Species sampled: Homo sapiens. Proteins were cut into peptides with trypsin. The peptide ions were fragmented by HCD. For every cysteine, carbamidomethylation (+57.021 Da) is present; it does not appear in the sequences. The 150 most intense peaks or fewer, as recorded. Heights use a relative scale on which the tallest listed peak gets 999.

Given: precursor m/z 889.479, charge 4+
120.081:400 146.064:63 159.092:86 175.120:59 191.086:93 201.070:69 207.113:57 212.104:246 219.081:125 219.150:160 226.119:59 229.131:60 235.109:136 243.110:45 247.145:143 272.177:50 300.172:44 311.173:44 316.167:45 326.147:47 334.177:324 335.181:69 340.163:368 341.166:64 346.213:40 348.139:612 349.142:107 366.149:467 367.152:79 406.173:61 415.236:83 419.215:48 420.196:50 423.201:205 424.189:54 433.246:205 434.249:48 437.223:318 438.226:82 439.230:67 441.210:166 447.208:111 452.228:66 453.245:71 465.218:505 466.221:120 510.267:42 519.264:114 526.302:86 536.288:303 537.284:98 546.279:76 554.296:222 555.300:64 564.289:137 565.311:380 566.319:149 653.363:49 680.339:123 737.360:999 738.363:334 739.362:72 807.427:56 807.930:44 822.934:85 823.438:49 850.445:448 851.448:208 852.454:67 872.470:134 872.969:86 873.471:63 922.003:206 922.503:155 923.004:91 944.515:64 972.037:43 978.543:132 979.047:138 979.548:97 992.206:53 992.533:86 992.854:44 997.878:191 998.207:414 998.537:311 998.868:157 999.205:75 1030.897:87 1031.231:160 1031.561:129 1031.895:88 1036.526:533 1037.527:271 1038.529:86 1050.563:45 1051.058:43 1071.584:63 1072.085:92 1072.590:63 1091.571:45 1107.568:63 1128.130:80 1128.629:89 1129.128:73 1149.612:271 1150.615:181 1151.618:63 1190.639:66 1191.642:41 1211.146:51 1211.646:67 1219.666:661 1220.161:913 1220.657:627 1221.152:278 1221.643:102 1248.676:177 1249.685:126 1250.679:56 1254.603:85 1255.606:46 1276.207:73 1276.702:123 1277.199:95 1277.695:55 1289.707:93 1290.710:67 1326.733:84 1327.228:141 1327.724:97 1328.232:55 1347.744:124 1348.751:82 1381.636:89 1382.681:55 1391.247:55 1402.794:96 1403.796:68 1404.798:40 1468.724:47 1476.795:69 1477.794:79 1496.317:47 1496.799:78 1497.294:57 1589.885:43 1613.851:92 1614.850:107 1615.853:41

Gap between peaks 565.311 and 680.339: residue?
Measured gap 115.028 versus residue mass 115.027: a match to aspartate (D).

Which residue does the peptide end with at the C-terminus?
Arginine [R].

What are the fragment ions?
175.120 [y1 +R] | 452.228 [y3 +NY] | 565.311 [y4 +L] | 680.339 [y5 +D] | 737.360 [y6 +G] | 850.445 [y7 +L] | 1036.526 [y8 +W] | 1149.612 [y9 +I] | 1248.676 [y10 +V] | 1347.744 [y11 +V] | 1476.795 [y12 +E] | 1613.851 [y13 +H] | 807.427 [y13^2] | 1050.563 [y17^2] | 1219.666 [y20^2 +PQL] | 1276.207 [y21^2 +L] | 1326.733 [y22^2 +T] | 1496.317 [y25^2 +PNQ] | 997.878 [y25^3] | 1030.897 [y26^3 +V] | 219.081 [b2 +MS] | 366.149 [b3 +F] | 465.218 [b4 +V] | 564.289 [b5 +V] | 1211.146 [y20-NH3^2] | 201.070 [b2-H2O] | 348.139 [b3-H2O] | 447.208 [b4-H2O] | 546.279 [b5-H2O] | 191.086 [a2] | 437.223 [a4] | 207.113 [internal-SF-CO] | 212.104 [internal-PN] | 219.150 [internal-FV-CO] | 226.119 [internal-PQ] | 235.109 [internal-SF] | 243.110 [internal-NQ] | 247.145 [internal-FV] | 272.177 [internal-IW-CO] | 300.172 [internal-IW] | 311.173 [internal-VPN] | 316.167 [internal-SFV-H2O] | 334.177 [internal-SFV] | 340.163 [internal-PNQ] | 346.213 [internal-FVV] | 433.246 [internal-SFVV] | 439.230 [internal-VPNQ] | 441.210 [internal-PNQT] | 453.245 [internal-PQLN] | 554.296 [internal-PNQTL] | 120.081 [imm F] | 159.092 [imm W] | 335.181 [internal-SFV+i] | 341.166 [internal-PNQ+i] | 349.142 [b3-H2O+i] | 367.152 [b3+i] | 434.249 [internal-SFVV+i] | 438.226 [a4+i] | 466.221 [b4+i] | 555.300 [internal-PNQTL+i] | 566.319 [y4+i] | 738.363 [y6+i] | 739.362 [y6+2i] | 807.930 [y13^2+i] | 851.448 [y7+i] | 852.454 [y7+2i] | 998.207 [y25^3+i] | 998.537 [y25^3+2i] | 998.868 [y25^3+3i] | 1031.231 [y26^3+i] | 1031.561 [y26^3+2i] | 1031.895 [y26^3+3i] | 1037.527 [y8+i] | 1038.529 [y8+2i] | 1051.058 [y17^2+i] | 1150.615 [y9+i] | 1151.618 [y9+2i] | 1211.646 [y20-NH3^2+i] | 1220.161 [y20^2+i] | 1220.657 [y20^2+2i] | 1221.152 [y20^2+3i] | 1249.685 [y10+i] | 1250.679 [y10+2i] | 1276.702 [y21^2+i] | 1277.199 [y21^2+2i] | 1277.695 [y21^2+3i] | 1327.228 [y22^2+i] | 1327.724 [y22^2+2i] | 1328.232 [y22^2+3i] | 1348.751 [y11+i] | 1477.794 [y12+i] | 1614.850 [y13+i] | 1615.853 [y13+2i]

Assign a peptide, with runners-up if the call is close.
* MSFVVPNQTLPQLNIMKHEVVIWLGDLNYR (prob. 99%)

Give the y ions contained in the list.
y1, y3, y4, y5, y6, y7, y8, y9, y10, y11, y12, y13, y17, y20, y21, y22, y25 and y26.